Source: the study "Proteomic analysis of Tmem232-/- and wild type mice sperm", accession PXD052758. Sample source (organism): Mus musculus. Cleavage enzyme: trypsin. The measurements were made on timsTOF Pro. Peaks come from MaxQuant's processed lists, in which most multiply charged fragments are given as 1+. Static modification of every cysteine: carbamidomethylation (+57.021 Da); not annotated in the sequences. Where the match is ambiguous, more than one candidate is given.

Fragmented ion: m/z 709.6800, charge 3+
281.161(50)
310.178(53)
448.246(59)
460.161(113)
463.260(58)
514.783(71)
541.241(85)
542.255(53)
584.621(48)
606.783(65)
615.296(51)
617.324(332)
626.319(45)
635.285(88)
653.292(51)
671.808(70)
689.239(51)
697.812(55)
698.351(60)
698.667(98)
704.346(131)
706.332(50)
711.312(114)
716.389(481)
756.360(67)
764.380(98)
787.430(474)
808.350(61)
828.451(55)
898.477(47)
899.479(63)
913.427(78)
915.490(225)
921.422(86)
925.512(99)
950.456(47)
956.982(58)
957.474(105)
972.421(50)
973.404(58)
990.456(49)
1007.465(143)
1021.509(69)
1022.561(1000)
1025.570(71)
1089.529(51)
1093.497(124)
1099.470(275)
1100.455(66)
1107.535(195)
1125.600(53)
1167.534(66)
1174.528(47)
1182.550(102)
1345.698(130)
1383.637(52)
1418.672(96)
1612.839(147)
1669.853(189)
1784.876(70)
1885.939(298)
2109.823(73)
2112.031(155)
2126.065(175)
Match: SQADKDYYQLQAVLEAER (0.90)
Mods: none; Elemental formula: C92H143N25O33; Calculated monoisotopic mass: 2126.0280 Da; Intensity explained: 29%; Backbone bonds with an ion: 6 of 17; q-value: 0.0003; From protein: Rho-associated protein kinase 1 (Rock1, P70335); Residues: 597-614; Precursor neutral mass: 2126.018 Da; Residues the ladder does not order: S1-Y7, Y8-Q9, L14-R18
Fragment ions: y5 (617.324), y6 (716.389), y7 (787.430), y8 (915.490), y9++ (514.783), b7 (808.350), b9 (1099.470), b10++ (606.783), b12++ (706.332), y8-NH3 (898.477), b9-H2O++ (541.241), b12-NH3++ (697.812)